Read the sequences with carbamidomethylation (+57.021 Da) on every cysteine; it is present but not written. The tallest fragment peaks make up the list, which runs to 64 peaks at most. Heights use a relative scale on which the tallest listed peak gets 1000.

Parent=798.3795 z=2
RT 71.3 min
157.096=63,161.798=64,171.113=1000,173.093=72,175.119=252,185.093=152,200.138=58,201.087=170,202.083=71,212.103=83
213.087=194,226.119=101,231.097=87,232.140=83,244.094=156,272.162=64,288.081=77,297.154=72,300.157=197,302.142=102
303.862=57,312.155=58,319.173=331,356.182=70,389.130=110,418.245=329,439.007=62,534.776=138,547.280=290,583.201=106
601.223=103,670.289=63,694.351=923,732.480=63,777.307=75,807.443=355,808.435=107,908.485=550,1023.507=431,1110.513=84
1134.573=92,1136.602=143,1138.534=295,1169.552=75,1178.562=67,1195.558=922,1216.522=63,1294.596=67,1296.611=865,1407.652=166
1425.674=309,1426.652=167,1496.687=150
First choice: VAETGDDTIFEVSGR 0.99
Mods: none
Molecular formula: C67H106N18O27
Matched intensity: 77%
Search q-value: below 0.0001
Organism: Cupriavidus metallidurans
Order not shown by the fragments: none
What each peak is: b2 = 171.113, internal AE-CO = 173.093, y1 = 175.119, internal AE = 201.087, internal ET-H2O = 213.087, internal ET = 231.097, y2 = 232.140, a3 = 272.162, internal GDD = 288.081, b3 = 300.157, y3-NH3 = 302.142, y3 = 319.173, internal TGDD = 389.130, y4 = 418.245, y5 = 547.280, y6 = 694.351, y7 = 807.443, y8 = 908.485, y9 = 1023.507, y10 = 1138.534, y11 = 1195.558, y12 = 1296.611, y13-H2O = 1407.652, y13 = 1425.674, y14 = 1496.687

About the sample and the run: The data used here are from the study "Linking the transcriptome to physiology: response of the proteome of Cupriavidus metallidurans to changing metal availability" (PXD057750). The sample was sourced from Cupriavidus metallidurans CH34. Sample conditions: medium: Tris-buffered mineral salt medium with sodium gluconate. Proteolytic enzyme: trypsin. The mass spectrometer used was Orbitrap Exploris 480, with HCD as the fragmentation method.